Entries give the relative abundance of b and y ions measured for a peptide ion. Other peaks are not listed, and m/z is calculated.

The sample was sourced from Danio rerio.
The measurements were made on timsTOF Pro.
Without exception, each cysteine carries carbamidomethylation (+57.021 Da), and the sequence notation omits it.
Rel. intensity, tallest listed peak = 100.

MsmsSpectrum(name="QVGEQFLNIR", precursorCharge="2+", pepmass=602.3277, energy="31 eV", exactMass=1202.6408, mz=np.array([228.134,285.156,288.203,402.246,414.198,515.330,542.257,662.398,689.325,790.457,916.452,919.500,976.521,1075.589]), int=np.array([48,34,54,100,10,62,29,86,44,43,20,24,81,41]), label=["b2","b3","y2","y3","b4","y4","b5","y5","b6","y6","b8","y7","y8","y9"])

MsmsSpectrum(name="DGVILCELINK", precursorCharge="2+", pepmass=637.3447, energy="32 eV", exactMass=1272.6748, mz=np.array([261.156,272.124,374.240,385.208,487.324,498.292,616.366,658.323,776.397,787.365,889.481,900.450,1002.565,1013.534]), int=np.array([56,100,47,57,31,31,51,15,70,35,37,21,40,16]), label=["y2","b3","y3","b4","y4","b5","y5","b6","y6","b7","y7","b8","y8","b9"])

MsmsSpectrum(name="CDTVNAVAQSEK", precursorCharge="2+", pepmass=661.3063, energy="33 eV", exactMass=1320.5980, mz=np.array([276.065,276.155,363.187,377.113,476.181,491.246,562.283,590.224,661.261,661.352,732.389,760.329,831.367,846.432,945.500,959.425,1046.548,1161.575]), int=np.array([32,38,6,100,33,55,72,20,14,46,62,23,22,68,51,5,27,7]), label=["b2","y2","y3","b3","b4","y4","y5","b5","b6","y6","y7","b7","b8","y8","y9","b9","y10","y11"])

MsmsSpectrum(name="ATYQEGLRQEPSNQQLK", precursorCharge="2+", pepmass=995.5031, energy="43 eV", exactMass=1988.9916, mz=np.array([388.255,464.214,516.314,593.257,630.357,717.389,814.442,919.463,1071.543,1176.564]), int=np.array([22,100,68,56,59,51,22,63,71,27]), label=["y3","b4","y4","b5","y5","y6","y7","b8","y9","b10"])